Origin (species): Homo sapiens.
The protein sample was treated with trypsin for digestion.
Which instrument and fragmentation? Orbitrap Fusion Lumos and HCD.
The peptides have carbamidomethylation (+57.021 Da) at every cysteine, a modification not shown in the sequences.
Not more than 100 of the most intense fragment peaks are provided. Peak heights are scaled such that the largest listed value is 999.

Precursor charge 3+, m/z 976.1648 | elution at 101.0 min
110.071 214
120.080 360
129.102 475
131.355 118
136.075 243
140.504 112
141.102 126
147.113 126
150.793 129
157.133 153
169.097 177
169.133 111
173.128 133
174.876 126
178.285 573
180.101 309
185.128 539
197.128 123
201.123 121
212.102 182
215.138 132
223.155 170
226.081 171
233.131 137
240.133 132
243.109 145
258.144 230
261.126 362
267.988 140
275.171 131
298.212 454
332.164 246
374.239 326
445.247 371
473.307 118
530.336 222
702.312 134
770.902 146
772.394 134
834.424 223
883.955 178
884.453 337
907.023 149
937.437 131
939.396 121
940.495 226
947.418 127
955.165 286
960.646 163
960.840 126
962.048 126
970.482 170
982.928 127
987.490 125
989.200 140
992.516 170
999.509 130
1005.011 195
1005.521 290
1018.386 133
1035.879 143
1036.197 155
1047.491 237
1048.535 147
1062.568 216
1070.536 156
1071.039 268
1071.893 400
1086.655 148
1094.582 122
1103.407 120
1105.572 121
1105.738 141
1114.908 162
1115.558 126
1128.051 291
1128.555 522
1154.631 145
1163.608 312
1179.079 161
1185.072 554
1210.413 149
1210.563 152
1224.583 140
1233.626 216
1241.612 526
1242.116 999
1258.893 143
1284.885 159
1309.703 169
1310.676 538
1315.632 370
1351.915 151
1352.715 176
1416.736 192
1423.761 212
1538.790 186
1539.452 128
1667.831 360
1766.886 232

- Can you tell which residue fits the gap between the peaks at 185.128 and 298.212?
  Observed difference: 113.084. Matching residue: leucine or isoleucine (L/I). Residue mass: 113.084.

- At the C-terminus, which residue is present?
  Lysine (K)

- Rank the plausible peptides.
  LALM[+15.9949]LNDMELVEDIFTSCKDVVVQK
P(correct): 90%

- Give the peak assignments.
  {"y1": 147.113, "y2": 275.171, "y3": 374.239, "y4": 473.307, "y9": 1062.568, "y10": 1163.608, "y11": 1310.676, "y12": 1423.761, "y13": 1538.790, "y14": 1667.831, "y14++": 834.424, "y15": 1766.886, "y15++": 883.955, "y16++": 940.495, "y17++": 1005.011, "y18++": 1070.536, "y19++": 1128.051, "y20++": 1185.072, "y21++": 1241.612, "b2": 185.128, "b3": 298.212, "b4": 445.247, "b9": 1047.491, "y1-H2O": 129.102, "y2-NH3": 258.144, "a2": 157.133, "precursor-NH3+++": 970.482, "internal ALM[+15.9949]": 332.164, "imm(F)": 120.080, "y15++ 13C": 884.453, "y17++ 13C": 1005.521, "y18++ 13C": 1071.039, "y19++ 13C": 1128.555, "y21++ 13C": 1242.116}